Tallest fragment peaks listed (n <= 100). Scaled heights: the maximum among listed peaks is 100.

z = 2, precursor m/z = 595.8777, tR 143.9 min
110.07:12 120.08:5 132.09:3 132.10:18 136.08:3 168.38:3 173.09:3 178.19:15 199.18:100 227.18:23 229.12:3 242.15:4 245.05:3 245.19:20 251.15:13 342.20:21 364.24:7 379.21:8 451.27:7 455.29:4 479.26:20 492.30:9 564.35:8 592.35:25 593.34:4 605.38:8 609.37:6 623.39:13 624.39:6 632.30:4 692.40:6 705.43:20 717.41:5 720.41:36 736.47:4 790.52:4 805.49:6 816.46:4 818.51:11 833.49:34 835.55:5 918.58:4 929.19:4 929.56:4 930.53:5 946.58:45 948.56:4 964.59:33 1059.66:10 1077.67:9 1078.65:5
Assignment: LLDLLHLQLI, near certain, 99%
Modified residues: none | Chemical formula: C57H99N13O14 | Calculated monoisotopic mass: 1189.7434 Da | Error: -2.2 ppm | From protein: Spectrin alpha chain, erythrocytic 1 (SPTA1, P02549) | Residues: 789-798 | Organism: Homo sapiens
Fragment assignments:
mz,ion
110.07,imm H
132.10,y1
199.18,a2
227.18,b2
229.12,int(LD)
242.15,int(LQ)
245.19,y2
251.15,int(LH)
342.20,b3
364.24,int(LLH)
379.21,int(HLQ)
455.29,b4
479.26,int(DLLH)
492.30,int(LHLQ)
623.39,y5
705.43,b6
736.47,y6
790.52,a7
818.51,b7
918.58,a8
929.56,b8-NH3
946.58,b8
964.59,y8
1059.66,b9
1077.67,y9

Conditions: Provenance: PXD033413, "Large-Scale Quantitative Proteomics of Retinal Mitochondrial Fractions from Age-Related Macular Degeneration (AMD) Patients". Sample organism: Homo sapiens. Sample details: material: retinal pigment epithelium, organelle-enriched fraction; clinical group: early AMD (Minnesota Grading System stage 2). The proteins were cleaved with trypsin. Source instrument: Orbitrap Fusion Lumos.